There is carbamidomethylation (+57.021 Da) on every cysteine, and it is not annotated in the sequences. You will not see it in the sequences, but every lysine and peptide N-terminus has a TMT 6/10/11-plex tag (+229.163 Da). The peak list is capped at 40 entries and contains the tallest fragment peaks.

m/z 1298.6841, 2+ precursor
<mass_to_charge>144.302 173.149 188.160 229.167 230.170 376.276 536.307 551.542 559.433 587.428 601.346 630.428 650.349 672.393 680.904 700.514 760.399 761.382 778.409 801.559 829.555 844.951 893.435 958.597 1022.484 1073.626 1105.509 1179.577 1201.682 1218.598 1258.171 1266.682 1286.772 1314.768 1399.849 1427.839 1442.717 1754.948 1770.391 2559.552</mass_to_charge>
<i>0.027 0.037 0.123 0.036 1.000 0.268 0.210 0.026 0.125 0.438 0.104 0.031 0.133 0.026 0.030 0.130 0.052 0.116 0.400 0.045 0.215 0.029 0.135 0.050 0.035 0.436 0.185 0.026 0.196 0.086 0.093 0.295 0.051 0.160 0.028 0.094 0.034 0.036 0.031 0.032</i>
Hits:
1) KLEEDQIIM[Oxidation]EDQNCK | very high, 99%
Mods: oxidation on M9 | Calculated monoisotopic mass: 2595.3493 Da | Cleavages seen: 13 of 14 | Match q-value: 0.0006 | Neutral mass: 2595.354 Da | Residues whose order the peaks leave open: I8-M9
Fragment annotation:
230.170: whole tag
376.276: y_1
536.307: y_2
559.433: a_1
587.428: b_1
650.349: y_3
700.514: b_2
760.399: y_4-H2O
761.382: y_4-NH3
778.409: y_4
801.559: a_3
829.555: b_3
893.435: y_5
958.597: b_4
1022.484: y_6
1073.626: b_5
1105.509: y_7-CH4SO
1201.682: b_6
1218.598: y_8-CH4SO
1266.682: precursor-CH4SO^2
1286.772: a_7
1314.768: b_7
1754.948: b_11-CH4SO

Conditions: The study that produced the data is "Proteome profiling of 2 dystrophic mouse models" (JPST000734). In terms of species, the sample is from Mus musculus. Sample details: strain: C57BL/6 background; material: tibialis anterior muscle; health: mixed: healthy and Duchenne muscular dystrophy models; time: 16 weeks of age; multiplexed genotypes: wild type, mdx, mdx52 (3 mice each); fraction: IEF fraction 31. Digested with trypsin. Mass spectrometer Q Exactive, fragmentation HCD.